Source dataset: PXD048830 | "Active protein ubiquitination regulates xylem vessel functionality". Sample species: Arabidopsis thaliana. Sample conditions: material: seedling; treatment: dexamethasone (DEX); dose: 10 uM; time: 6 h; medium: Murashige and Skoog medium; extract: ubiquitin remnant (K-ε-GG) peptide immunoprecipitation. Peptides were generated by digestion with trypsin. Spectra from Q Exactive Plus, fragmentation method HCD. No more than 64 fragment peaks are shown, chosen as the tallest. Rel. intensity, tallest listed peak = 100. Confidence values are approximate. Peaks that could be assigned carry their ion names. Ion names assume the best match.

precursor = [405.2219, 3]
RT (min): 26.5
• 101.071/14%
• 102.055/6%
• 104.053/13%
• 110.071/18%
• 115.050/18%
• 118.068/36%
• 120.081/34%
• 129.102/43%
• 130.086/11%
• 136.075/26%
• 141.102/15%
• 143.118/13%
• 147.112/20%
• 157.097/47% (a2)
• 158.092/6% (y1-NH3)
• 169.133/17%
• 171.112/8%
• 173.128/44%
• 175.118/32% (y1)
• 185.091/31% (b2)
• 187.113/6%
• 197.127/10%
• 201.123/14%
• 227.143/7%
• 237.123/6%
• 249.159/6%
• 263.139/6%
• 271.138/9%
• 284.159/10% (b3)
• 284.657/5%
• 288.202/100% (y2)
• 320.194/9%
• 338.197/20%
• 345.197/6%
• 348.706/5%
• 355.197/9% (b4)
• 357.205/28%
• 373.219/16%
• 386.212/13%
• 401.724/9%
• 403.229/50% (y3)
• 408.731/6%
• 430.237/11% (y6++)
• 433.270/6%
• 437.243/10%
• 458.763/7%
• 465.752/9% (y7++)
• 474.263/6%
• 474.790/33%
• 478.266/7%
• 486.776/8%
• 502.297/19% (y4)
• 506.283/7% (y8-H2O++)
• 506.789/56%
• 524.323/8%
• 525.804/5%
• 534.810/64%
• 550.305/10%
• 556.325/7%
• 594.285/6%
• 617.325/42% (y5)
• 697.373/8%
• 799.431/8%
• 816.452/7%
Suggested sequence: SPVAK[GG]DVDLR, probability 0.99
Modifications: a diglycine remnant of ubiquitin on K5 | Precursor mass error: -2.0 ppm | Intensity explained: 32% | Bonds covered: 8 of 9 | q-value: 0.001